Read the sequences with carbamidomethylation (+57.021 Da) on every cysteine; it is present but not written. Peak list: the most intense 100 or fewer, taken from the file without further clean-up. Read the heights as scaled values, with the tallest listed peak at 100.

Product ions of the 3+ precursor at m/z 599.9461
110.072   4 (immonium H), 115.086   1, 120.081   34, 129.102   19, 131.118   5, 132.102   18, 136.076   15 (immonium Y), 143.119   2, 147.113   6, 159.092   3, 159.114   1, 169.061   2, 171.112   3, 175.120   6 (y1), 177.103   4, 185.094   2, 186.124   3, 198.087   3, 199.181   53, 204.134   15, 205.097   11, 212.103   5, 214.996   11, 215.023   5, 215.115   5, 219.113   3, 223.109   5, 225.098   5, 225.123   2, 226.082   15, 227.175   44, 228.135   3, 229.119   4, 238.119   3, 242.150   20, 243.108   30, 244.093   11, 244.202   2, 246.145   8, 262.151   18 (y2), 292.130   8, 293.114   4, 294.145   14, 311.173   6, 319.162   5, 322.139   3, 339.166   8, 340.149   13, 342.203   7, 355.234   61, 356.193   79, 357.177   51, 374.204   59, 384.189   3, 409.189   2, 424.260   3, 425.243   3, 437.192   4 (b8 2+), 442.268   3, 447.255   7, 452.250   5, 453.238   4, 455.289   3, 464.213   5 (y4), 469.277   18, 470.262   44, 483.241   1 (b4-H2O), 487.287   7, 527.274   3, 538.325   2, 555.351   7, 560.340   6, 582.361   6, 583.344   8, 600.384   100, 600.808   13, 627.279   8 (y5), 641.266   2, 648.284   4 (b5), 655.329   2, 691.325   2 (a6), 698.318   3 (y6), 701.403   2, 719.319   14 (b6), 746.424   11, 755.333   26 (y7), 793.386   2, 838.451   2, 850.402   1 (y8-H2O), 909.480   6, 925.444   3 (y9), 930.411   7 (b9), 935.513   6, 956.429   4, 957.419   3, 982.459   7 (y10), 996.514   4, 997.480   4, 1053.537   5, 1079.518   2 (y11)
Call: HYLSM[Oxidation]APGGLGAYSDSR, very likely
PTMs: oxidation on M5 | Monoisotopic mass: 1796.8152 Da | Residues whose order the peaks leave open: H1-M5, S14-D15

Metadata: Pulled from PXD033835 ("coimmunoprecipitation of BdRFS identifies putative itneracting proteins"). The sample originates from Brachypodium distachyon. Sample conditions: material: leaf; health: healthy; extract: co-immunoprecipitation eluate, in-gel trypsin digest. Protease for the digest: trypsin. MS/MS acquired on Q Exactive HF. Fragment m/z values are singly charged equivalents where a charge could be assigned, and as recorded otherwise.